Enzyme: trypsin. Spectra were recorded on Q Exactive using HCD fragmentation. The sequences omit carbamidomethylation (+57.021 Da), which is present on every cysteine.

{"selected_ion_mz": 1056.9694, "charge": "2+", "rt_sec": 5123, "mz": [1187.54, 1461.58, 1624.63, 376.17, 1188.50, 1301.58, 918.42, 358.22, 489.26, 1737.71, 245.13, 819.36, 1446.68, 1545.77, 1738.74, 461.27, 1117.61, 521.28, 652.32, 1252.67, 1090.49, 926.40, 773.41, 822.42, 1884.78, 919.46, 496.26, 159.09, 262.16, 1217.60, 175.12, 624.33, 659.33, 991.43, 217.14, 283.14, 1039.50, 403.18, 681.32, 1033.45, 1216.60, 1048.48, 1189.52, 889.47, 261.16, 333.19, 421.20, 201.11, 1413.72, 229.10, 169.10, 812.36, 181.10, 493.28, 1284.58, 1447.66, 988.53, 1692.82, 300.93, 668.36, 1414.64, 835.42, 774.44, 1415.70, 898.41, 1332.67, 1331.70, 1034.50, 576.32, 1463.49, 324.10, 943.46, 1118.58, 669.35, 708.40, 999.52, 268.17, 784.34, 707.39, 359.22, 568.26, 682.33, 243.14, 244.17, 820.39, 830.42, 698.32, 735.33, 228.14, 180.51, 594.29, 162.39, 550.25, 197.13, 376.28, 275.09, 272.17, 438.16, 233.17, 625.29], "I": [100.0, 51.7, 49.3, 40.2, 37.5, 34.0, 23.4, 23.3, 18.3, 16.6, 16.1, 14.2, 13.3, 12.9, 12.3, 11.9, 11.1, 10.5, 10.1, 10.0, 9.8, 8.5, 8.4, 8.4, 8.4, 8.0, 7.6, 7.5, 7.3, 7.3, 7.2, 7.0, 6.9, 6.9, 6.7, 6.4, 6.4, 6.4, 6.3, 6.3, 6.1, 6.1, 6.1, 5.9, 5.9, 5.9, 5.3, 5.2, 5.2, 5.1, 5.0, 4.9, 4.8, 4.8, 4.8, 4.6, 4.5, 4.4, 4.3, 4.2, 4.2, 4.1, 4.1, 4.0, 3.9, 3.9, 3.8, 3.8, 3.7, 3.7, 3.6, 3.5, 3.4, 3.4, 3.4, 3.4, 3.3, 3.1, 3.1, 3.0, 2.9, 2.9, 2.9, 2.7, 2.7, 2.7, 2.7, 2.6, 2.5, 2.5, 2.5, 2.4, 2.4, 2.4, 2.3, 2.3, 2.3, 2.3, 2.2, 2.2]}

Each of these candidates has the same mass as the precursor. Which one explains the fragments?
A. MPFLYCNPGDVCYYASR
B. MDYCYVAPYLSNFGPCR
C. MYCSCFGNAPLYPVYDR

MPFLYCNPGDVCYYASR, labeled A.

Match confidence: near certain, 99%
Ions assigned:
m/z 1187.54: y10+
m/z 1461.58: y12+
m/z 1624.63: y13+
m/z 376.17: b3+
m/z 1301.58: y11+
m/z 918.42: y7+
m/z 489.26: b4+
m/z 1737.71: y14+
m/z 245.13: y2-NH3+
m/z 819.36: y6+
m/z 461.27: a4+
m/z 521.28: int PFLY
m/z 652.32: b5+
m/z 1090.49: y9+
m/z 926.40: b7+
m/z 1884.78: y15+
m/z 496.26: y4+
m/z 262.16: y2+
m/z 175.12: y1+
m/z 624.33: a5+
m/z 659.33: y5+
m/z 991.43: y16++
m/z 1033.45: y8+
m/z 261.16: int FL
m/z 333.19: y3+
m/z 201.11: a2+
m/z 229.10: b2+
m/z 812.36: b6+
m/z 324.10: int YC
m/z 275.09: int CN